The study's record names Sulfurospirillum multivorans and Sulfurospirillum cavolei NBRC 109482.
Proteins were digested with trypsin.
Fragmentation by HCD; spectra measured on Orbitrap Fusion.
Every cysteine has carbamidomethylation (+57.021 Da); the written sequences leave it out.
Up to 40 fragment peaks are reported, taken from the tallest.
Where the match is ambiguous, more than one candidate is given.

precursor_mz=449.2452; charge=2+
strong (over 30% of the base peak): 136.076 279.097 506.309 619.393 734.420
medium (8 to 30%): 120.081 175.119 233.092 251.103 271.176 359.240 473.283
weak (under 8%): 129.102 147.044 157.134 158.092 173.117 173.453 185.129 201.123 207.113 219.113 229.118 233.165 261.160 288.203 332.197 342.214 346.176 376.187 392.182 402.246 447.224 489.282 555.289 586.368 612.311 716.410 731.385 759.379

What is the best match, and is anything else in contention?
{"YDIFAIR": "firm"}

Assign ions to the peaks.
- 136.076: imm(Y)
- 506.309: y4
- 619.393: y5
- 734.420: y6
- 279.097: b2
- 359.240: y3
- 251.103: a2
- 175.119: y1
- 120.081: imm(F)
- 271.176: y2-NH3
- 288.203: y2
- 342.214: y3-NH3
- 332.197: internal IFA
- 489.282: y4-NH3
- 233.165: internal IF-CO
- 219.113: internal FA
- 447.224: internal DIFA
- 158.092: y1-NH3
- 261.160: internal IF
- 185.129: internal AI
- 201.123: internal DI-CO
- 157.134: internal AI-CO
- 376.187: internal DIF
- 716.410: y6-H2O
- 392.182: b3
- 229.118: internal DI

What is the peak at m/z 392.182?
m/z 392.182 corresponds to b3, i.e. the first 3 residues (YDI), charge 1+.

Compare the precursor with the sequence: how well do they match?
A theoretical m/z of 449.2451 puts the error at +0.3 ppm.

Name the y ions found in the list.
y1, y2, y3, y4, y5 and y6.

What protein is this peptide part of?
Uncharacterized protein (SMUL_0030, A0AA86DWW9, Sulfurospirillum multivorans), residues 162 to 168.